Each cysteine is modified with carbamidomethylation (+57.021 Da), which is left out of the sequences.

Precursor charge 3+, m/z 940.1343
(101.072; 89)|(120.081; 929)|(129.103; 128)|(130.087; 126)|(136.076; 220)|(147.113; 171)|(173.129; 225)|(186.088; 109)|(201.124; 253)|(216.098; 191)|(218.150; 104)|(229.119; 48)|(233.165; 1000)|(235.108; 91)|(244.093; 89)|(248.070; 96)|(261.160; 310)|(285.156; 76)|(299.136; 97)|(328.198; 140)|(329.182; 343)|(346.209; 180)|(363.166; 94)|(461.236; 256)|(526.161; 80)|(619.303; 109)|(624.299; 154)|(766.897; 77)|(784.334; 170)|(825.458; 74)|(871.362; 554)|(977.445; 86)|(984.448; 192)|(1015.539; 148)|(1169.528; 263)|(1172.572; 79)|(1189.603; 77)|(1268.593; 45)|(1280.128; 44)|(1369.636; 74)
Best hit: LFSGATMASSRGALVTVGQLSCYDQAK, 99%
Mods: only the fixed ones
Calculated mass: 2817.3789 Da
Mass error: +0.8 ppm
Explained intensity: 88%
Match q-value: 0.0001
Precursor neutral mass: 2817.381 Da
Peak labels:
  233.165 a2
  120.081 imm(F)
  871.362 y7
  329.182 y3-NH3
  261.160 b2
  1169.528 y10
  461.236 y4
  201.124 y2-NH3
  136.076 imm(Y)
  984.448 y8
  216.098 internal SGA
  346.209 y3
  147.113 y1
  784.334 y6
  624.299 y5
  328.198 y3-H2O
  129.103 y1-H2O
  130.087 y1-NH3
  186.088 internal GQ
  619.303 b13^2
  218.150 y2
  248.070 internal SC
  363.166 internal FSGA
  235.108 internal FS
  244.093 internal DQ
  101.072 imm(Q)
  526.161 internal SCYD
  766.897 b16-H2O^2
  285.156 internal VGQ
  1369.636 y12
  1268.593 y11

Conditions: In terms of species, the sample is from Mus musculus. Experimental condition: fraction: SAX fraction pH 3. Proteins were proteolysed with trypsin. These are HCD spectra.